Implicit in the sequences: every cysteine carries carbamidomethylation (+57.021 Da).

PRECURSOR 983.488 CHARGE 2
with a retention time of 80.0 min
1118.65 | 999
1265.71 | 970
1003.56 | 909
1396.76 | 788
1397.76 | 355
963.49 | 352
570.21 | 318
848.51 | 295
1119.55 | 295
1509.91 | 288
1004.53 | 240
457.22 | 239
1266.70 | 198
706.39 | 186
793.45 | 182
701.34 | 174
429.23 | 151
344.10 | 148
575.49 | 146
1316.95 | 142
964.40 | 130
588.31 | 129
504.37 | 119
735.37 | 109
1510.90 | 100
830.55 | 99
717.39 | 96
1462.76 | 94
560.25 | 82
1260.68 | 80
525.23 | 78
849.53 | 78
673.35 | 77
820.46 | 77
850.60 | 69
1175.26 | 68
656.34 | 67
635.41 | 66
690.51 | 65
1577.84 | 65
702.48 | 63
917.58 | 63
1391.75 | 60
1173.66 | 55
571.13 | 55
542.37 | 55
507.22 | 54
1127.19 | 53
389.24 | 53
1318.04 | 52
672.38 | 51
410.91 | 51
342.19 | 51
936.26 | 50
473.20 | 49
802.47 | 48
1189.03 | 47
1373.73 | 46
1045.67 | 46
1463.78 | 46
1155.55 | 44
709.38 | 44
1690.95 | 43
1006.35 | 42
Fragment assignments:
389.24 → y3
504.37 → y4
575.49 → y5
706.39 → y6
793.45 → y7
1003.56 → y9
1118.65 → y10
560.25 → y10++
1265.71 → y11
1396.76 → y12
1509.91 → y13
344.10 → b3
457.22 → b4
570.21 → b5
701.34 → b6
848.51 → b7
963.49 → b8
1173.66 → b10
1260.68 → b11
1391.75 → b12
1462.76 → b13
1577.84 → b14
1690.95 → b15
830.55 → b7-H2O
1155.55 → b10-H2O
1373.73 → b12-H2O
429.23 → a4
542.37 → a5
673.35 → a6
820.46 → a7
571.13 → b5 13C
702.48 → b6 13C
849.53 → b7 13C
964.40 → b8 13C
1004.53 → y9 13C
1119.55 → y10 13C
1266.70 → y11 13C
1397.76 → y12 13C
1463.78 → b13 13C
1510.90 → y13 13C
First choice: LDDIIMFDPLSMADLTR (near certain)
Modified residues: none; Molecular formula: C86H140N20O28S2; Calculated monoisotopic mass: 1964.9587 Da; Intensity explained: 85%; Backbone bonds with an ion: 12 of 16; Protein: Chaperone protein ClpB (clpB, U1FBN0); Protein positions: 756-772; Taxon: Cutibacterium granulosum; Neutral mass: 1964.961 Da

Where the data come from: The analysed material came from Cutibacterium granulosum DSM 20700. Enzyme used for proteolysis: trypsin. Spectra were acquired by CID fragmentation; the instrument was Orbitrap Fusion Lumos. Expect fragment mass errors of up to 0.5 m/z.